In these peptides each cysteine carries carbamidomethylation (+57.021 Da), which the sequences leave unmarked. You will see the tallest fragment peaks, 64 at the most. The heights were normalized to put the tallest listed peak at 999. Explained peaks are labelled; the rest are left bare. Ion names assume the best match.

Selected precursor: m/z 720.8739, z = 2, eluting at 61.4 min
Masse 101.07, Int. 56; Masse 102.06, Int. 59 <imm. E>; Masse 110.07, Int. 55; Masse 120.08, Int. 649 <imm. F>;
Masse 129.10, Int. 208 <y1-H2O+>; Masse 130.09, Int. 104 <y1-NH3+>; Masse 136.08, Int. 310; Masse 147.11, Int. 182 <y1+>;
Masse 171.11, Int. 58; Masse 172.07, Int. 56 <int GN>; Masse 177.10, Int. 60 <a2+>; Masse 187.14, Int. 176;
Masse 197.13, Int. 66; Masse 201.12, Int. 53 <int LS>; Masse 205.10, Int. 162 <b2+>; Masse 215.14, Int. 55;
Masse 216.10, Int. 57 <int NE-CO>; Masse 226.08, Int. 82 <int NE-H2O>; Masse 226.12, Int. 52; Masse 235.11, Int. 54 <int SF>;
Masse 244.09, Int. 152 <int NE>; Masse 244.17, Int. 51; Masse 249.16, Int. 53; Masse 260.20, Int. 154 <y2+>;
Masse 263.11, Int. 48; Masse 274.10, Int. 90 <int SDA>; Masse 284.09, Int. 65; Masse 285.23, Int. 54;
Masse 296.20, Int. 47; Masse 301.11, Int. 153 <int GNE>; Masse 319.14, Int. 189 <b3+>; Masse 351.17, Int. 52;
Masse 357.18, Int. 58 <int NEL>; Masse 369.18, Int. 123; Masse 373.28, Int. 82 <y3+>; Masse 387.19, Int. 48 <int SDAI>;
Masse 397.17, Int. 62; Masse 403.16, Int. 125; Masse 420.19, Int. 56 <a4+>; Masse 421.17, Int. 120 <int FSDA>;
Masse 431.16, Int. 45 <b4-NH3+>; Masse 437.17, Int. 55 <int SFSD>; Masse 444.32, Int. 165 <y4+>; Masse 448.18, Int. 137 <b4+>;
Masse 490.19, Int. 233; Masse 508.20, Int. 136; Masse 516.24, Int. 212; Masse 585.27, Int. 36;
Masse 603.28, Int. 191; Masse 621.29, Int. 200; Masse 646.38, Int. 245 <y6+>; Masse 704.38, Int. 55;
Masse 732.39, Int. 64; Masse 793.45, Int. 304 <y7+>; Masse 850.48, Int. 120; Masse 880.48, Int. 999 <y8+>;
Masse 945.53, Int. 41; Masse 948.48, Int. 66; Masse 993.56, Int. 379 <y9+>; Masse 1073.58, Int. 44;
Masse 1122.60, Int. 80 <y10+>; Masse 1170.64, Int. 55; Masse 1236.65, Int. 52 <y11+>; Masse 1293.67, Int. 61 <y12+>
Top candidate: FGNELSFSDAIIK
Estimated confidence: 0.99
Modifications: none
Molecular formula: C66H101N15O21
Theoretical neutral mass: 1439.7296 Da
Bonds covered: 11 of 12
Precursor neutral mass: 1439.733 Da

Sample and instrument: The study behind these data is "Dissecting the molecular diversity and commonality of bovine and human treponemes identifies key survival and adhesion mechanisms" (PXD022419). Conditions of this sample: organism: Treponema phagedenis; material: cell pellet. Protease used: trypsin. The data come from Q Exactive.